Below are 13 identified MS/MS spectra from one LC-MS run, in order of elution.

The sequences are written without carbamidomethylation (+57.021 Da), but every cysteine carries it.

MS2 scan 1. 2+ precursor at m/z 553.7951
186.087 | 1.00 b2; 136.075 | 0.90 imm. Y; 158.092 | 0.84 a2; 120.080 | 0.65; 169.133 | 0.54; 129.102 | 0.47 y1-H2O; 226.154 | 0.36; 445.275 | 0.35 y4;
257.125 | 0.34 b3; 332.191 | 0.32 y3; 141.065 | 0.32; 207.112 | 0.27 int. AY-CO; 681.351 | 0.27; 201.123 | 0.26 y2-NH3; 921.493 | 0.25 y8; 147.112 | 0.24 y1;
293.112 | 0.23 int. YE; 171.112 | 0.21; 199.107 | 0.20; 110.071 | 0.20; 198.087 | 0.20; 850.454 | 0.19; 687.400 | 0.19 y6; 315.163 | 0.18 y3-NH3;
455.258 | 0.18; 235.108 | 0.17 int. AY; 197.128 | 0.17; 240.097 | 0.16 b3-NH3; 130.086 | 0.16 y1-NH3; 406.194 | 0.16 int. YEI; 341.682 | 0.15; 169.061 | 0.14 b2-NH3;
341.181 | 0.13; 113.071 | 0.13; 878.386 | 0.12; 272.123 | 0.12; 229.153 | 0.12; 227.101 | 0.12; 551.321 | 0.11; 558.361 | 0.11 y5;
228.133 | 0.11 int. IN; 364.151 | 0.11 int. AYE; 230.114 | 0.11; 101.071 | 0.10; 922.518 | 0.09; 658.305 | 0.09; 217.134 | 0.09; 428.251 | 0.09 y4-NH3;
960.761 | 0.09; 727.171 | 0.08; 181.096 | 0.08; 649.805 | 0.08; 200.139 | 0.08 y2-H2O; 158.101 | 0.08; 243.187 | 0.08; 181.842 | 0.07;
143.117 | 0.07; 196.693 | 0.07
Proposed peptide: NAAYEIINAK
How sure: 0.99
Modifications: none | Mass error: -1.0 ppm | Cleavages seen: 7 of 9

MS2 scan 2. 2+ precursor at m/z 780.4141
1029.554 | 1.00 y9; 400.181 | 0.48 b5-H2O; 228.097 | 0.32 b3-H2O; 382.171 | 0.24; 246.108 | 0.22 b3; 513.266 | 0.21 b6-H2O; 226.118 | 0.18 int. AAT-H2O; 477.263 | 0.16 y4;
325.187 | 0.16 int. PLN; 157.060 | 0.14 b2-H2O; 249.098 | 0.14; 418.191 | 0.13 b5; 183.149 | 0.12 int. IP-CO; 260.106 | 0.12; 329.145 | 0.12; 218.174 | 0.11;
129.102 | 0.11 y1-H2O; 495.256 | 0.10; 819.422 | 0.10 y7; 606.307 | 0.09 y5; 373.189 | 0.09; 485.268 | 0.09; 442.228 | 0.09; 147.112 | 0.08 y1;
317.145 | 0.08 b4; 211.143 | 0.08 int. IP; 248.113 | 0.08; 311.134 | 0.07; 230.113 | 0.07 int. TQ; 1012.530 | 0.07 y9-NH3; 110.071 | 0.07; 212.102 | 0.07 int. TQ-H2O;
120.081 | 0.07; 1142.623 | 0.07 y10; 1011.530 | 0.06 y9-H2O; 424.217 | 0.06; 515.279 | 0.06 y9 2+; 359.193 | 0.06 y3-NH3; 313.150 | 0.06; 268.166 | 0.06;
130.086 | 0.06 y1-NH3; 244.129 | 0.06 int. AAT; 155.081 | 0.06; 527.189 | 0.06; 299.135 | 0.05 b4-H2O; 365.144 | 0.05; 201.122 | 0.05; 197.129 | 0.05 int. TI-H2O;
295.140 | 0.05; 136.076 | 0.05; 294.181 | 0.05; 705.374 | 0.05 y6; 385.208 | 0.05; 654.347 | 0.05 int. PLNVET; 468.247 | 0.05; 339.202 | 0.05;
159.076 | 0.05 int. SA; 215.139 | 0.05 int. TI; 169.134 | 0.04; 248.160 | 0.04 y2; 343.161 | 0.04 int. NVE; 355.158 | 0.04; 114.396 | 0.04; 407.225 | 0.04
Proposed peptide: SSAATIPLNVETQTK
How sure: 0.99
Modifications: none | Mass error: -4.2 ppm | Cleavages seen: 10 of 14

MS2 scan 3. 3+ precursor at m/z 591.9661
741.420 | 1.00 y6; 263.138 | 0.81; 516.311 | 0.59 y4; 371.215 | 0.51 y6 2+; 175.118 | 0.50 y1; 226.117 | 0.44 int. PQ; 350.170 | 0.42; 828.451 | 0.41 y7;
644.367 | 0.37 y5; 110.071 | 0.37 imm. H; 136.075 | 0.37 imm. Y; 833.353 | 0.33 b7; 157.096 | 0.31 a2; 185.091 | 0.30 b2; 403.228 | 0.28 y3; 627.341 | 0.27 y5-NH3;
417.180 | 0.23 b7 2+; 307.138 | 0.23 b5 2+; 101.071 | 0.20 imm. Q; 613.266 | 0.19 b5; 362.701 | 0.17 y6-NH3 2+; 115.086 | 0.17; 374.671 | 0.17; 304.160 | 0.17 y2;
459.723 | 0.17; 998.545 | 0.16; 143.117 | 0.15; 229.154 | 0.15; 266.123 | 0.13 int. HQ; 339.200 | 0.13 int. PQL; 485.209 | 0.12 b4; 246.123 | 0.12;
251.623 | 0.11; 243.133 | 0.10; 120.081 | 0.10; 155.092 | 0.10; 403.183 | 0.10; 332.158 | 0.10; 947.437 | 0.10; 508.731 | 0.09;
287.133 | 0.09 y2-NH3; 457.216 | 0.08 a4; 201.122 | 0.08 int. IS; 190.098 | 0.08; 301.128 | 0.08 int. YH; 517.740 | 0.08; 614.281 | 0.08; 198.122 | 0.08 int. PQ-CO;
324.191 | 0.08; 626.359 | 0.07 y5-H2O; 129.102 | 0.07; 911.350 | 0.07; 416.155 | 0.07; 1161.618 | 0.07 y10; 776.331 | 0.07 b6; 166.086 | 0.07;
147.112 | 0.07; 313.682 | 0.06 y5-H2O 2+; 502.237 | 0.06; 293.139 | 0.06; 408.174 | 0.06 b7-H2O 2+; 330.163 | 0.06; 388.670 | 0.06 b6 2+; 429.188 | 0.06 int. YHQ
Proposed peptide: PSYHQYGISPQLVER
How sure: 0.99
Modifications: none | Mass error: -4.6 ppm | Cleavages seen: 12 of 14

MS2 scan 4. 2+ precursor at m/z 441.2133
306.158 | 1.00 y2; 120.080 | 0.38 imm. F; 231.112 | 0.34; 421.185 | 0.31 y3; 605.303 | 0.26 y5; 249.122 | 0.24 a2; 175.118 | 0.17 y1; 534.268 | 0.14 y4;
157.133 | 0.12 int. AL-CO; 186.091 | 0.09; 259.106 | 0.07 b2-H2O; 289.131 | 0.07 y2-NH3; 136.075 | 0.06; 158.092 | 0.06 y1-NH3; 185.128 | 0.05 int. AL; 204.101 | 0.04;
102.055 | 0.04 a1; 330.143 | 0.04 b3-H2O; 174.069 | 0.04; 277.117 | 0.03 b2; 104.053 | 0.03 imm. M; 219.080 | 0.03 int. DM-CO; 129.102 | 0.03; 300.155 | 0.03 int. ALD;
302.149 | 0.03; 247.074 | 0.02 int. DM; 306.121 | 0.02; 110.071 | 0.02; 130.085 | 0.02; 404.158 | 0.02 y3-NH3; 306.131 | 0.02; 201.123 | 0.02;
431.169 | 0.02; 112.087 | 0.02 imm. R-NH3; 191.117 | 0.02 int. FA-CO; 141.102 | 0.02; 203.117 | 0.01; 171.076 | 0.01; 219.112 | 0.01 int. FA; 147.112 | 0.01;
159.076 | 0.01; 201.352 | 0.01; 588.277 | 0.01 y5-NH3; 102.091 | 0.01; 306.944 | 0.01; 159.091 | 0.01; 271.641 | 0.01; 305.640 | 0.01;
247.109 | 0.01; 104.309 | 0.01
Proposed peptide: EFALDMR
How sure: 0.98
Modifications: none | Mass error: +0.9 ppm | Cleavages seen: 5 of 6

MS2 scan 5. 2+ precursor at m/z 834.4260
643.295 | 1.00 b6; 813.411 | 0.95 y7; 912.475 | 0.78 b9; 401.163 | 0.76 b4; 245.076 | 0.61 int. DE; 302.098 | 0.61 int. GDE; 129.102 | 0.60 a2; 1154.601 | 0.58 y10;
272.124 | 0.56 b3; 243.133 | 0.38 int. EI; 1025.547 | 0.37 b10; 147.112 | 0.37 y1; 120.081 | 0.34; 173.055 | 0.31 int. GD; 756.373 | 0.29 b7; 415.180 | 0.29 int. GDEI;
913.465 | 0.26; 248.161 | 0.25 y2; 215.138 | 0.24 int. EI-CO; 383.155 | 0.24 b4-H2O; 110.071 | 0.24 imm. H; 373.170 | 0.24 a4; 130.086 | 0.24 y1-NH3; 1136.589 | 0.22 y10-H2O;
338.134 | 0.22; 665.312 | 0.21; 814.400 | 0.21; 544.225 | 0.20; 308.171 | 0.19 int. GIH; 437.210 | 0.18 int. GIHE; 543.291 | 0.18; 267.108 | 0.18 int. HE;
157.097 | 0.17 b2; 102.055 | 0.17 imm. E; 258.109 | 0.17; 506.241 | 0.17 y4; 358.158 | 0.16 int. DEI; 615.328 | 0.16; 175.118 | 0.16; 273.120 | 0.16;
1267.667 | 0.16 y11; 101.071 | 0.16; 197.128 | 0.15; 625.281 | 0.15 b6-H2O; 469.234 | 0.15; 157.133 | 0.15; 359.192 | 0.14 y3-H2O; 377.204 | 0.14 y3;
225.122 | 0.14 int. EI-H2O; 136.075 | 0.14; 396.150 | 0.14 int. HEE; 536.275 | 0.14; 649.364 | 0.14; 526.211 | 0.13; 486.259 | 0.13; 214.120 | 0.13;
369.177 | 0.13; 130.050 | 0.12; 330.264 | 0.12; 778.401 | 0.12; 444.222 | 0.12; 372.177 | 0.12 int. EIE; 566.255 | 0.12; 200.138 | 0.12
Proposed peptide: VGDEIEIVGIHEETK
How sure: 0.99
Modifications: none | Mass error: -2.4 ppm | Cleavages seen: 13 of 14

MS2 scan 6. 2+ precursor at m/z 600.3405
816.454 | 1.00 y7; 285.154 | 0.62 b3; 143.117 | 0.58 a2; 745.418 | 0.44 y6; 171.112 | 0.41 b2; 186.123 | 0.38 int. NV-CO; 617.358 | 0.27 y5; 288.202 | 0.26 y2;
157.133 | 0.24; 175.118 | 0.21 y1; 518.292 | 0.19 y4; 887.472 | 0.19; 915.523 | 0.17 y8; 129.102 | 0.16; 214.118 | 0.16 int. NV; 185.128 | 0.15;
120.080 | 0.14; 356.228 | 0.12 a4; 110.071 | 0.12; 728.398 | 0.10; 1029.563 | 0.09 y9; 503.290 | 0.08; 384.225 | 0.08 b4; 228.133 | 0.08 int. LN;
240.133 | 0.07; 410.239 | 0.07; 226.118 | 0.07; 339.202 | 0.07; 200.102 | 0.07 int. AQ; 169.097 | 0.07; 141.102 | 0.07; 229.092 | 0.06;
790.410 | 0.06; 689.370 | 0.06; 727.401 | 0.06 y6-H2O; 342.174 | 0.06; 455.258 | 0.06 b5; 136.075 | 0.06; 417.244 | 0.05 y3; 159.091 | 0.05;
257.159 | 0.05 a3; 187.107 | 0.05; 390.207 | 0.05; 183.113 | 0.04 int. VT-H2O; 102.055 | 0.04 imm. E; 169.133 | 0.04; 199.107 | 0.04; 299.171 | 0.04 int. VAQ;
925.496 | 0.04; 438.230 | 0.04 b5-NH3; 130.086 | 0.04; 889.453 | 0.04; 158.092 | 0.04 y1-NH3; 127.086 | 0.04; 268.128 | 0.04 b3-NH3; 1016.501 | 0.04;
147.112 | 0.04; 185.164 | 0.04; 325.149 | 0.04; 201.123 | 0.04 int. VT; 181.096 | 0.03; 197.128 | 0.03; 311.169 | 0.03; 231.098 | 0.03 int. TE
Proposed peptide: GLNVAQVTELR
How sure: 0.99
Modifications: none | Mass error: -0.4 ppm | Cleavages seen: 9 of 10

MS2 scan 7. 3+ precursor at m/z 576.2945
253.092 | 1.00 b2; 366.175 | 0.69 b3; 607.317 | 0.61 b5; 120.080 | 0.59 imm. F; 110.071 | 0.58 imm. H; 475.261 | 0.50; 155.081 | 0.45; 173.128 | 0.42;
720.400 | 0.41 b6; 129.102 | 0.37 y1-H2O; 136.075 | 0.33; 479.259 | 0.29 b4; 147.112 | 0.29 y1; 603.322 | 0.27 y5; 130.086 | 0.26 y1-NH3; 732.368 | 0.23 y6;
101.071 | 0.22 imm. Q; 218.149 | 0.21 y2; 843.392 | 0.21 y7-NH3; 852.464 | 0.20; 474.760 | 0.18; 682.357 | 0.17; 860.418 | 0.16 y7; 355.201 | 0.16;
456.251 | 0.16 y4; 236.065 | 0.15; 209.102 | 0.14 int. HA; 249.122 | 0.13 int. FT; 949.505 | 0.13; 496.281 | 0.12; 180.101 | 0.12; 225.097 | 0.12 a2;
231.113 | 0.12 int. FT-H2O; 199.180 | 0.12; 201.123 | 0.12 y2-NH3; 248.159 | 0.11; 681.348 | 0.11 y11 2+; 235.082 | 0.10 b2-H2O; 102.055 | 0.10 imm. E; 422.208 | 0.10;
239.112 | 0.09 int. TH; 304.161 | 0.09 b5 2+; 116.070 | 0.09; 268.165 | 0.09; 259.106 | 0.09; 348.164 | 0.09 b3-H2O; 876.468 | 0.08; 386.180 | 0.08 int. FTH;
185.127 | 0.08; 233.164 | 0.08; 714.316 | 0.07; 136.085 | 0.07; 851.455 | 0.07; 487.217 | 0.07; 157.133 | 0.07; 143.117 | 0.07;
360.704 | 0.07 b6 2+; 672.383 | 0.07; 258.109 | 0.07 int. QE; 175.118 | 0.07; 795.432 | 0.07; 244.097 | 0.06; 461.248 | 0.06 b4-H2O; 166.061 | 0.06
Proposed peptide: DHLLQLM(+15.99)QEFTHAK
How sure: 0.90
Modifications: oxidation on M7 | Mass error: +6.3 ppm | Cleavages seen: 11 of 13

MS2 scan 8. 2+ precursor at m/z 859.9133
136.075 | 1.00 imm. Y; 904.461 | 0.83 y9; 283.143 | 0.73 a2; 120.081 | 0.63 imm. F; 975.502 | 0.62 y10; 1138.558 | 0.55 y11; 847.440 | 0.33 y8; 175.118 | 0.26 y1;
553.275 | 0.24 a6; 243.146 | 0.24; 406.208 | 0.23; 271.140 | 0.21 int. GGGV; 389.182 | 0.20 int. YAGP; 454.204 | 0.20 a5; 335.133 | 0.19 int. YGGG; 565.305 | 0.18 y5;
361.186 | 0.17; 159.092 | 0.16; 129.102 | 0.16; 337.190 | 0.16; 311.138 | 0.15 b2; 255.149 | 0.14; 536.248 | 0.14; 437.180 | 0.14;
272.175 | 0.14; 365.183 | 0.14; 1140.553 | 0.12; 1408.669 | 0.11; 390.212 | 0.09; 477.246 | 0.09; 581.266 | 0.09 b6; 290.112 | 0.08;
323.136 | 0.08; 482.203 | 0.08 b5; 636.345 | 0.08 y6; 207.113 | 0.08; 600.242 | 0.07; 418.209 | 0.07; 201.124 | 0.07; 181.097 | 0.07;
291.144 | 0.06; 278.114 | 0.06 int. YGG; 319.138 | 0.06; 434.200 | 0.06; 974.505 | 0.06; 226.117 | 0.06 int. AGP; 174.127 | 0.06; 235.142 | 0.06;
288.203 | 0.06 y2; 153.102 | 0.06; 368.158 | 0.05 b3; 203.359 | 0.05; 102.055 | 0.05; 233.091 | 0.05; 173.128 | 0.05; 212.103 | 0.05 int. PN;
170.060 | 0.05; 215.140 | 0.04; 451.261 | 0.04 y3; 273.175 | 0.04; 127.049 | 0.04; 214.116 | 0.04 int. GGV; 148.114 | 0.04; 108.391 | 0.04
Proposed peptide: FYGGGVYAGPNAGGYLR
How sure: 0.99
Modifications: none | Mass error: -5.4 ppm | Cleavages seen: 12 of 16

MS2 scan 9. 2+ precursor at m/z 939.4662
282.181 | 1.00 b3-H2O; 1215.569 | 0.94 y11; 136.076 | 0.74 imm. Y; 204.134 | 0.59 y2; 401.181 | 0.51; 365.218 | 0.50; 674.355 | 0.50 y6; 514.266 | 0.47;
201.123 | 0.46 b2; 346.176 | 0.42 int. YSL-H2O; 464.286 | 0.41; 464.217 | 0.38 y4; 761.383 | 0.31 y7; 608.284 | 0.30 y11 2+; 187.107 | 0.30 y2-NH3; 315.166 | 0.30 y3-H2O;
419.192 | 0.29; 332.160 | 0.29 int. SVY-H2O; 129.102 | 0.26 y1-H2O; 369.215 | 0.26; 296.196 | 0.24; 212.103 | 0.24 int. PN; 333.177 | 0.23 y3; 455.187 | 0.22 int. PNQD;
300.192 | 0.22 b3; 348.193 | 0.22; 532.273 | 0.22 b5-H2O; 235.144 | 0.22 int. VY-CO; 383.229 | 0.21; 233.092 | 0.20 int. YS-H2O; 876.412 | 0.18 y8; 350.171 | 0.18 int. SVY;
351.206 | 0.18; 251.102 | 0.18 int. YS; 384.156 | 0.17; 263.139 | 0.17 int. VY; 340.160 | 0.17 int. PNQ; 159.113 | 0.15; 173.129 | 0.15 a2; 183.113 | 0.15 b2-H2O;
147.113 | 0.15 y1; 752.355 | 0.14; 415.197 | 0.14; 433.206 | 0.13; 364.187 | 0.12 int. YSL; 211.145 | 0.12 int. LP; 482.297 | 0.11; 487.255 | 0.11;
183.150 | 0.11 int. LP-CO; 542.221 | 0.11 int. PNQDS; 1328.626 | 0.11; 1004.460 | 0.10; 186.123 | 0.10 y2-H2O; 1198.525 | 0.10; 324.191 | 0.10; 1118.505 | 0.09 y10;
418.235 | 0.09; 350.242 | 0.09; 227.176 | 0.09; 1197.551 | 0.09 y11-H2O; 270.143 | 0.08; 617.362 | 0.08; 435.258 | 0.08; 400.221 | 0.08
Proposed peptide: LSVYSLPNQDSPLMEGK
How sure: 0.99
Modifications: none | Mass error: -3.3 ppm | Cleavages seen: 11 of 16

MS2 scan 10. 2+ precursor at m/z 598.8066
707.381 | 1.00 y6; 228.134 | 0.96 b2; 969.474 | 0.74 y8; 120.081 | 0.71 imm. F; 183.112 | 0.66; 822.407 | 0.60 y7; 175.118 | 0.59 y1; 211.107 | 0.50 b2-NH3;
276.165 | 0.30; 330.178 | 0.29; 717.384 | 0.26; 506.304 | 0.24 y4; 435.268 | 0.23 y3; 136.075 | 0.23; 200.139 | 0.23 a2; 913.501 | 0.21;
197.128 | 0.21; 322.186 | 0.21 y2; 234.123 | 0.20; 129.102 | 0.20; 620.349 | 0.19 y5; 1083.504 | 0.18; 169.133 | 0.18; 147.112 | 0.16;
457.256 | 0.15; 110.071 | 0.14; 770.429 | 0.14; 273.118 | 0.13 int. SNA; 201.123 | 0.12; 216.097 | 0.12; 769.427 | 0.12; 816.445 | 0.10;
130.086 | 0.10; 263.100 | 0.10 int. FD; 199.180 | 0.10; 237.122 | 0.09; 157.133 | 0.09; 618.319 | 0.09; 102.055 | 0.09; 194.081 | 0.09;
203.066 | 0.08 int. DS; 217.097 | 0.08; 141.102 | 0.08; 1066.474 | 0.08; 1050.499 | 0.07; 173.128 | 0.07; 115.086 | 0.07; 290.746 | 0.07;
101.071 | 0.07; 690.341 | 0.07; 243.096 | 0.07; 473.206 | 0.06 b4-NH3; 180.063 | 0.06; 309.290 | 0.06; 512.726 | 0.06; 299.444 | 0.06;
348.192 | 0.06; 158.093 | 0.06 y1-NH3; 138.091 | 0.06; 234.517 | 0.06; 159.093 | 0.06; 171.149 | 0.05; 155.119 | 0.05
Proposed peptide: LNFDSNALFR
How sure: 0.99
Modifications: none | Mass error: +0.1 ppm | Cleavages seen: 8 of 9

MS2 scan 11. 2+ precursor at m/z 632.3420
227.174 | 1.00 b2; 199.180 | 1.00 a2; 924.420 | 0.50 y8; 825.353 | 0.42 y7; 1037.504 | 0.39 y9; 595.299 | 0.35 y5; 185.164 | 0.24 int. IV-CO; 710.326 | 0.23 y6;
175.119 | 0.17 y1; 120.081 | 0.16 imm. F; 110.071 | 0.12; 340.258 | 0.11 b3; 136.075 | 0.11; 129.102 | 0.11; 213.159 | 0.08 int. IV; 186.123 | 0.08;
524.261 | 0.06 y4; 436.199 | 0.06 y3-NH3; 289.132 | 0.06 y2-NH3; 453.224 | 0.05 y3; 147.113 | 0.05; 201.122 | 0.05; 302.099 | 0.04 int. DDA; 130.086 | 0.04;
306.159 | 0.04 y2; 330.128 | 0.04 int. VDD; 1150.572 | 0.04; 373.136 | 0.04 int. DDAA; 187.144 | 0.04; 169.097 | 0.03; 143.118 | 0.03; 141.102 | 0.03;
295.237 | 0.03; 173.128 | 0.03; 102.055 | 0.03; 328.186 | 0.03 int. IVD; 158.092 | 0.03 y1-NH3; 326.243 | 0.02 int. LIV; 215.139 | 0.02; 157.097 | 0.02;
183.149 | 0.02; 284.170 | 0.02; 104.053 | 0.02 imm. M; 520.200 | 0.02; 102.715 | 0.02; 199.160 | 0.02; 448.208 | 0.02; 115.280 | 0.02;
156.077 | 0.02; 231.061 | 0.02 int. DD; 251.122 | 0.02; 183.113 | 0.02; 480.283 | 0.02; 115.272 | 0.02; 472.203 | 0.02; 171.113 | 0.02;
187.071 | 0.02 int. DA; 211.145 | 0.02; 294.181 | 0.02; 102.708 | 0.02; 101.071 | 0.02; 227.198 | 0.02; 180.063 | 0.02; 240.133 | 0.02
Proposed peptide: ILIVDDAAFMR
How sure: 0.99
Modifications: none | Mass error: +0.1 ppm | Cleavages seen: 9 of 10

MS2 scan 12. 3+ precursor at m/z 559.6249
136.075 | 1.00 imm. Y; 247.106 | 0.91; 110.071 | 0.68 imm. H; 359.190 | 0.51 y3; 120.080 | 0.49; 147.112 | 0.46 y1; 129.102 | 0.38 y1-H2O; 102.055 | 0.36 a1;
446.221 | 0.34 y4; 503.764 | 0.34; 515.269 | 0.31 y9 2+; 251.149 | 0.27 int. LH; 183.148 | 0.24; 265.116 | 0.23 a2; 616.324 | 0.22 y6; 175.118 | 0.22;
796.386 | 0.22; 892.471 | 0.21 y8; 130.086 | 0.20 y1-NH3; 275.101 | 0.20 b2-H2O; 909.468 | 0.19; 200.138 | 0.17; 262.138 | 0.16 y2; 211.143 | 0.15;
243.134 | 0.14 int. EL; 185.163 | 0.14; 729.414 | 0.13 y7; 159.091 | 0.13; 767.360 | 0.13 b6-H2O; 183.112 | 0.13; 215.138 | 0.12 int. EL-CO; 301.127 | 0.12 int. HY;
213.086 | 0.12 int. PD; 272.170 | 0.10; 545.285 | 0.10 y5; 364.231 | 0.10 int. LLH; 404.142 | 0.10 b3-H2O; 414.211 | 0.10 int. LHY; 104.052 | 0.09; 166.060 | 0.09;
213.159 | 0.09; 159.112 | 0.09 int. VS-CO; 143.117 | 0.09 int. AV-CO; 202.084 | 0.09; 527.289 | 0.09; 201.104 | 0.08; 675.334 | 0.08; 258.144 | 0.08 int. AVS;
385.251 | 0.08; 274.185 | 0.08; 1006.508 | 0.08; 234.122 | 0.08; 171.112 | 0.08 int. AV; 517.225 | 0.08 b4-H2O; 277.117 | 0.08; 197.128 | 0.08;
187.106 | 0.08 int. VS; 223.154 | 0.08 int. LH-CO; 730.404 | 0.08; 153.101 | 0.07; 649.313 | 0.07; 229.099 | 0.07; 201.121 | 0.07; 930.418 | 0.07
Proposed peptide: EYELLHYLAVSPDK
How sure: 0.99
Modifications: none | Mass error: +4.2 ppm | Cleavages seen: 9 of 13

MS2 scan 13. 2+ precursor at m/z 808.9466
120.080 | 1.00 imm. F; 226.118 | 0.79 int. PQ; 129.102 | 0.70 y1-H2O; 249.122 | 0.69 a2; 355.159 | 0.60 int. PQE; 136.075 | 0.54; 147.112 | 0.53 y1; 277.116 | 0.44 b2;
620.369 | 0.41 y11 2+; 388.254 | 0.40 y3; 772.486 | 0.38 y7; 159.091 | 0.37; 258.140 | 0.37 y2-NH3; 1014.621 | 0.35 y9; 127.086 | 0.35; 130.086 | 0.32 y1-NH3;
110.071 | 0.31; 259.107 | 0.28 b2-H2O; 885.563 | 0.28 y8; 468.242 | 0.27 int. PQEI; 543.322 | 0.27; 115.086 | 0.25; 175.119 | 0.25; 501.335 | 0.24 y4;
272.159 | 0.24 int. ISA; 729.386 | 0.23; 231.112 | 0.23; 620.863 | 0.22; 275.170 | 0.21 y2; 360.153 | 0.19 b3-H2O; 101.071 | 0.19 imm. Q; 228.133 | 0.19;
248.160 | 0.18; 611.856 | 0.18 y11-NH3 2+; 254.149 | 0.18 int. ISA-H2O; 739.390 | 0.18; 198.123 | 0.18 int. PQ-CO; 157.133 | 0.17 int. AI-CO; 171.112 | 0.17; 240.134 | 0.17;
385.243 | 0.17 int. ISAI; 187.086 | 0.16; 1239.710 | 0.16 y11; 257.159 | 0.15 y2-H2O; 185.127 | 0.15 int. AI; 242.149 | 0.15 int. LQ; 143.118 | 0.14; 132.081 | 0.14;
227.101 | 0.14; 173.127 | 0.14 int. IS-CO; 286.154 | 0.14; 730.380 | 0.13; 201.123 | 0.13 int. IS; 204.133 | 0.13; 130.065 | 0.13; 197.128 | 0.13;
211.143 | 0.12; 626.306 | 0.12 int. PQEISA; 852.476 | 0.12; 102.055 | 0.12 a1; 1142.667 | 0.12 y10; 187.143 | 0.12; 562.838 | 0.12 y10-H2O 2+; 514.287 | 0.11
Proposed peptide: EFTPQEISAIILQK
How sure: 0.99
Modifications: none | Mass error: -2.1 ppm | Cleavages seen: 10 of 13

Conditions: Proteins were proteolysed with trypsin. Spectra were acquired by HCD fragmentation; the instrument was Q Exactive.